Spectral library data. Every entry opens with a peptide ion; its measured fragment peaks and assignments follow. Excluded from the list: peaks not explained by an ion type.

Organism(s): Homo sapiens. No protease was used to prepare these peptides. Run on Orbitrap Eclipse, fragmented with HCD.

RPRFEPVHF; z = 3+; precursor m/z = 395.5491
110.071 999 imm(H)
120.081 492 imm(F)
166.087 154 y1
205.635 65 b3^2+
237.135 21 b2-17
254.162 47 b2
279.170 22 b4^2+
285.135 31 y2-18
303.146 112 y2
335.177 20 b5-17^2+
343.691 298 b5^2+
383.704 55 b6-17^2+
392.217 452 b6^2+
393.237 22 b3-17
401.229 20 internal PRF
402.213 19 y3
441.752 311 b7^2+
466.249 32 y7^2+
510.279 175 b8^2+
627.326 65 internal PRFEP
669.347 93 b5-17
726.394 33 internal PRFEPV
783.425 40 b6
854.499 46 a7
865.468 33 b7-17
882.494 40 b7
Posterior probability: 0.99

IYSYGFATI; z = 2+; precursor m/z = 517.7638
120.081 460 imm(F)
132.102 799 y1
136.076 999 imm(Y)
215.139 239 y2-18
233.150 976 y2
249.160 856 a2
276.135 165 internal GFA
277.155 282 b2
286.177 367 y3-18
308.125 221 internal SYG
320.161 53 internal FAT
346.177 127 b3-18
364.187 124 b3
368.161 169 internal YGF
377.183 92 internal GFAT
433.245 80 y4-18
439.198 121 internal YGFA
455.193 142 internal SYGF
490.267 175 y5-18
556.277 60 a5
584.274 62 b5
653.330 79 y6-18
713.331 94 b6-18
731.342 89 b6
740.360 98 y7-18
885.416 59 b8-18
Posterior probability: 0.99

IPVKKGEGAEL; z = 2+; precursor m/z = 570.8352
132.102 49 y1
183.149 63 a2
211.145 73 b2
243.134 124 y2-18
261.145 22 y2
310.213 19 b3
325.224 22 internal PVK
440.767 14 b9^2+
453.320 19 internal PVKK
496.282 22 b10-18^2+
505.289 201 b10^2+
514.295 999 y10^2+
561.826 109 parent-18^2+
575.269 18 y6
639.385 21 internal PVKKGE
703.364 69 y7
752.474 15 b7
813.447 22 y8-18
831.460 137 y8
880.527 48 b9
912.517 14 y9-18
930.529 143 y9
1009.570 31 b10
1027.582 146 y10
Posterior probability: 0.99

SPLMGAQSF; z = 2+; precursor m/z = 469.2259
101.071 131 imm(Q)
104.053 33 imm(M)
120.081 999 imm(F)
166.087 956 y1
185.092 186 b2
253.119 465 y2
260.107 63 internal MGA
280.167 94 b3-18
298.177 354 b3
302.154 35 internal LMG
342.184 43 internal PLM
363.168 60 y3-18
388.164 44 internal MGAQ
429.217 115 b4
486.239 153 b5
529.280 88 a6
539.266 149 b6-18
557.275 226 b6
685.333 88 b7
772.370 38 b8
Posterior probability: 0.99

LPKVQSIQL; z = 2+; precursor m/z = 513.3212
101.071 219 imm(Q)
132.102 376 y1
183.149 184 a2
201.124 119 internal SI
211.144 119 b2
216.098 44 internal QS
226.155 213 internal PK
228.134 73 internal VQ
242.150 999 y2-18
243.134 761 y2-17
260.161 332 y2
318.198 114 b6-18^2+
327.203 129 b6^2+
329.182 103 internal QSI
339.239 118 b3
374.740 83 b7-18^2+
383.745 78 b7^2+
420.298 53 b4-18
428.249 50 internal VQSI
438.308 158 b4
448.267 98 y8-17^2+
453.283 116 internal PKVQ
504.317 60 parent-18^2+
540.313 101 internal PKVQS
549.343 44 b5-17
566.367 208 b5
625.403 131 a6
635.388 275 b6-18
653.398 732 b6
738.490 71 a7
748.472 172 b7-18
766.482 724 b7
798.475 58 y7-17
815.493 91 y7
894.542 166 b8
895.534 158 y8-17
912.550 204 y8
Posterior probability: 0.99